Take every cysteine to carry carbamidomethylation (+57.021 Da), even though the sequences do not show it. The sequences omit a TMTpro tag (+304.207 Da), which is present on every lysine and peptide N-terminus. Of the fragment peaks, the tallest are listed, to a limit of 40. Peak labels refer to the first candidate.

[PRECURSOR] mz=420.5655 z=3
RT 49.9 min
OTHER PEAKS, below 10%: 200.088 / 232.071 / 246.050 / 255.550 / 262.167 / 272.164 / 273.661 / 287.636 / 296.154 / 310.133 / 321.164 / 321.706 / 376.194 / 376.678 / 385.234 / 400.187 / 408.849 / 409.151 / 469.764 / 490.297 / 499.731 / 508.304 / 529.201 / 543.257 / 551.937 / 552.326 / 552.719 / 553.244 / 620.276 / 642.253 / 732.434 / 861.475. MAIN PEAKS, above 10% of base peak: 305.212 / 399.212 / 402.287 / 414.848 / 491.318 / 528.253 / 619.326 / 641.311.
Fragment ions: 399.212 (y3+), 528.253 (y4+), 641.311 (y5+), 321.164 (y5++), 732.434 (b3+), 861.475 (b4+), 376.194 (y6-H2O++), 376.678 (y6-NH3++), 305.212 (intact tag)
Rank 1: WQLEHSR (very high)
PTMs: only the fixed ones
Chemical formula: C50[13C]7H87N15[15N]2O15
Error: +0.3 ppm
Explained intensity: 25%
Observed mass: 1258.675 Da

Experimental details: Sample species: Streptomyces formicae. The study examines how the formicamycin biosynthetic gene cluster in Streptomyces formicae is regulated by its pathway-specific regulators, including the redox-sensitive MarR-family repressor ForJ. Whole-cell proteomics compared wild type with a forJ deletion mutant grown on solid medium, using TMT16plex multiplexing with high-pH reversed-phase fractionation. Experimental condition: material: whole-cell biomass; medium: SFM agar; time: 5 days growth. The protein sample was treated with trypsin for digestion. Fragmentation was carried out by CID, with Orbitrap Eclipse as the instrument.